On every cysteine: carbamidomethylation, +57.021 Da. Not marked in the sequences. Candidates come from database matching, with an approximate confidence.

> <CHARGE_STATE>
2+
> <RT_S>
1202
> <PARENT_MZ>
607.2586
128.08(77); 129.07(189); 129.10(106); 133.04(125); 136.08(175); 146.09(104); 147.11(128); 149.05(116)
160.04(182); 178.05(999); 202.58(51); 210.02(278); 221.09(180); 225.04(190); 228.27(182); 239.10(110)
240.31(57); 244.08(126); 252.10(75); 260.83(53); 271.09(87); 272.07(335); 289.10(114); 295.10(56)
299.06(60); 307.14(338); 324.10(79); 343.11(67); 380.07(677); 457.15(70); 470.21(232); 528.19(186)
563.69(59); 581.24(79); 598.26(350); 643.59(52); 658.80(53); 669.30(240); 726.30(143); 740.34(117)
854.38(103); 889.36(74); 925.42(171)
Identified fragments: y1-H2O 129.10; immonium C(cam) 133.04; immonium Y 136.08; y1 147.11; b2-H2O 271.09; b2-NH3 272.07; b2 289.10; y2 307.14; internal YC 324.10; b3-NH3 343.11; b4-NH3 457.15; y3 470.21; b5-NH3 528.19; y4-NH3 581.24; y4 598.26; y5 669.30; b7-H2O 726.30; y6 740.34; y7 854.38; b8-H2O 889.36; y8 925.42
Candidate peptides:
1) QCANAAQYCK: firm, 99%
Mods: only the fixed ones | Molecular formula: C48H76N16O17S2 | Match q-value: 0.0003 | Observed mass: 1212.503 Da | Residues whose order the peaks leave open: Q1-C2

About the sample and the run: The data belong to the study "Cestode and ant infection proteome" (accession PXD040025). Material from Temnothorax nylanderi was analysed. Protease: trypsin. For these measurements the instrument was Q Exactive HF and fragmentation was done by HCD.